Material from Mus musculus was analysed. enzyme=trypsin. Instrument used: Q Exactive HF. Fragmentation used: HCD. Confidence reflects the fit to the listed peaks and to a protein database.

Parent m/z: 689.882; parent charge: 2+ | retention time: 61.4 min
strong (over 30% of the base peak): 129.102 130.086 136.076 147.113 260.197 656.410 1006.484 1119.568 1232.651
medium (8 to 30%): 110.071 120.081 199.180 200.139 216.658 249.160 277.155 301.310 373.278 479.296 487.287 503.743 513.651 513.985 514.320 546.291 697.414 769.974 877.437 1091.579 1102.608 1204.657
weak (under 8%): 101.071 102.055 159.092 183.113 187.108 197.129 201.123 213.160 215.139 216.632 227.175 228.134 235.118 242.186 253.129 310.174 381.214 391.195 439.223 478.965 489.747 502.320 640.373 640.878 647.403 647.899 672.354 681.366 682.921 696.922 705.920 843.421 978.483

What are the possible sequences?
YLESRVEEIIK
Certainty: 99%

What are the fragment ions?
[(102.055, "immonium E"), (129.102, "y(1)-H2O"), (130.086, "y(1)-NH3"), (136.076, "immonium Y"), (147.113, "y(1)"), (199.180, "int(II-CO)"), (227.175, "int(II)"), (242.186, "y(2)-H2O"), (249.160, "a(2)"), (260.197, "y(2)"), (277.155, "b(2)"), (373.278, "y(3)"), (439.223, "b(7)^2"), (487.287, "y(8)^2"), (502.320, "y(4)"), (503.743, "b(8)^2"), (681.366, "p-NH3^2"), (877.437, "b(7)"), (978.483, "a(8)"), (1006.484, "b(8)"), (1091.579, "a(9)"), (1102.608, "y(9)"), (1119.568, "b(9)"), (1204.657, "a(10)"), (1232.651, "b(10)")]

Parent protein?
Protein phosphatase 1A (Ppm1a, P49443), residues 311 to 321.

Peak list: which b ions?
b2, b7, b8, b9 and b10.

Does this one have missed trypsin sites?
Cleavage did not occur after R5; the total is 1.

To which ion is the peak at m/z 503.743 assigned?
The signal at m/z 503.743 is annotated b(8)^2: the first 8 residues (YLESRVEE), charge 2+.